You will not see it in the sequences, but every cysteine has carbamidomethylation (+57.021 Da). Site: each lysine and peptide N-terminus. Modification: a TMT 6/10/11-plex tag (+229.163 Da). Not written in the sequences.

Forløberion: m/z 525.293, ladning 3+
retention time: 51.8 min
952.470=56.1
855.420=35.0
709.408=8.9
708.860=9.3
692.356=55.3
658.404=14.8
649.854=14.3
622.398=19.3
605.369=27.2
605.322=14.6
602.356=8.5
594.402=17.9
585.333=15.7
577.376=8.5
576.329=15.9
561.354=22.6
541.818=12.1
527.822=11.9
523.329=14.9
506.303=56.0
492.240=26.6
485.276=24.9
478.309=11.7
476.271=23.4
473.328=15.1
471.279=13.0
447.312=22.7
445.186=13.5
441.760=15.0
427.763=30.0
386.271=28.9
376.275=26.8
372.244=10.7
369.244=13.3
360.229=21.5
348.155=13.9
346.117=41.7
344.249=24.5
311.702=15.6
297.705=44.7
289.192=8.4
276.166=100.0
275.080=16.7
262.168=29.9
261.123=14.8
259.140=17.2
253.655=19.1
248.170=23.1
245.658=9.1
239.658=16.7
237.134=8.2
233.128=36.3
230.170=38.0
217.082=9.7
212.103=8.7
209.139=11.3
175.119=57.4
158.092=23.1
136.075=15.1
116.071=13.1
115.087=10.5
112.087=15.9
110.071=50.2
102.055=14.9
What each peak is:
y1 175.12
y2 276.17
y4 492.24
y5 605.32
y6 692.36
y7 855.42
y8 952.47
b1 386.27
b2 523.33
b2^2 262.17
b3 622.40
b3^2 311.70
b4^2 360.23
b5^2 441.76
b6^2 485.28
b7^2 541.82
b8^2 585.33
b9^2 649.85
y1-17 158.09
y2-17 259.14
b2-17 506.30
b2-17^2 253.66
b3-17 605.37
b6-18^2 476.27
b8-18^2 576.33
a3 594.40
internal HV-28 209.14
internal SE 217.08
internal PY-28 233.13
internal HV 237.13
internal PY 261.12
internal PYS 348.16
imm E 102.06
imm H 110.07
imm R-17 112.09
imm Y 136.08
whole tag 230.17
First choice: RHVPYSLSETR [99%]
Share of listed intensity explained: 68%
Bond coverage: 10 of 10
Protein: Protein canopy homolog 4 (Cnpy4, Q8BQ47)
Protein positions: 81-91
Neutral mass: 1572.857 Da
Residues whose order the peaks leave open: none

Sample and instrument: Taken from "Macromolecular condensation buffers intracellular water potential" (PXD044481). Species sampled: Mus musculus. The sample: material: primary lung fibroblasts; tmt channels: control, hypoosmotic, hyperosmotic, low temperature, high temperature (duplicates) mixed in one run. The peptides result from digestion with trypsin. Instrument: Q Exactive, HCD.